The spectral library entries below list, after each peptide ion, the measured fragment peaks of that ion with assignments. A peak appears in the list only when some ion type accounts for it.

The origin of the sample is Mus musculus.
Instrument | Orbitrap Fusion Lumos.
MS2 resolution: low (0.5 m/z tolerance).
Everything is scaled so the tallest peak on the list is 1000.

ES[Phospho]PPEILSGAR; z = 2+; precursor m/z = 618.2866
[175.1, 599] [y1]; [199.2, 299] [b2-H3PO4]; [373.3, 182] [y4-NH3 or y7++]; [390.3, 386] [y4]; [470.4, 325] [y9++]
[503.4, 732] [y5]; [842.5, 1000] [y8]; [843.5, 384] [y8 M+1]
Assignment confidence: 0.95